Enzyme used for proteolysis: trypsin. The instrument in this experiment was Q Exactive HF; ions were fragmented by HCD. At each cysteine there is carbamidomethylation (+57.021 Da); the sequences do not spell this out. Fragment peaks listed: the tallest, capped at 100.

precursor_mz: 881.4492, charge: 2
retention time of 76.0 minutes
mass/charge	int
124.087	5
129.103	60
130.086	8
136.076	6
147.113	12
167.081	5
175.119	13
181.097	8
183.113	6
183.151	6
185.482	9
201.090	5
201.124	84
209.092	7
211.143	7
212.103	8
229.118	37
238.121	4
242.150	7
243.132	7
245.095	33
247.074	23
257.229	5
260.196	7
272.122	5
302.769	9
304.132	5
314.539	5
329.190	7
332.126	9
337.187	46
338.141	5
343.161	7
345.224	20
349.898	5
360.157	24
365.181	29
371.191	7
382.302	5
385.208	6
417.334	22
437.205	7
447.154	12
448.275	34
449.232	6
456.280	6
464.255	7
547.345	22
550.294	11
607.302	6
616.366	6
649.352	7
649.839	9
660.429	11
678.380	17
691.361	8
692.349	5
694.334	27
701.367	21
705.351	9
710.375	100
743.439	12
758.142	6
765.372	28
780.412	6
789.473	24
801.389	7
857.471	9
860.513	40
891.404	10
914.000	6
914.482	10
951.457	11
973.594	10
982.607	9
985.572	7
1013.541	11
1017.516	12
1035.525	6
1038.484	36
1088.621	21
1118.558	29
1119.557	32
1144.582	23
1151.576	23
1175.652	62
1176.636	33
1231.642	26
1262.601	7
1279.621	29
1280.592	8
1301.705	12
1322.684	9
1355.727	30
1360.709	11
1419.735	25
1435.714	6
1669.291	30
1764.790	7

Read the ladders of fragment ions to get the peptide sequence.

The precursor at m/z 881.4492 with charge 2+ has a neutral mass of 1760.884 Da.

y series, reading in from the C-terminus, initial value water plus a proton (19.018):
y1 147.113: +128.095 = K
y2 260.196: +113.083 = L/I
y4 448.275: +188.079 = a gap that may be G + M, or S + T (this step gives no order)
y5 547.345: +99.070 = V
y6 660.429: +113.084 = L/I
y7 789.473: +129.044 = E
y8 860.513: +71.040 = A
y9 973.594: +113.081 = L/I
y10 1088.621: +115.027 = D
y11 1175.652: +87.031 = S
y12 1322.684: +147.032 = M(+15.99)
y13 1419.735: +97.051 = P
Mass difference, last y ion to MH+: 342.16 = an unresolved gap

Reading the b ions from the N-terminus, with a proton (1.007) as the start:
b2 229.118: +228.111 = a gap that may be D + L/I, or E + V, or M + P (this step gives no order)
b3 343.161: +114.043 = N

What the steps support is (228.111 Da)NPM(+15.99)SDLAELV(188.079 Da)LK; they leave the rest open. Each L may be isoleucine.

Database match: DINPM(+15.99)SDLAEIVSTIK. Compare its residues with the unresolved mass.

Gap 228.111 -> DI (228.111)
Gap 188.079 -> ST (188.080)
Its calculated mass is 1760.887 Da, and the precursor gives 1760.884.

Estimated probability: 99%
Fragment matches: {"y13²⁺": 710.375, "a2": 201.124, "y11": 1175.652, "y1-H2O": 129.103, "y8": 860.513, "b2": 229.118, "y4": 448.275, "y13": 1419.735, "y7": 789.473, "y5": 547.345, "y13-H2O²⁺": 701.367, "y10": 1088.621, "internal PM(+15.99)SD": 447.154, "y1": 147.113, "y6": 660.429, "y9": 973.594, "y12": 1322.684, "internal PM(+15.99)S": 332.126, "y1-NH3": 130.086, "b3": 343.161, "y2": 260.196}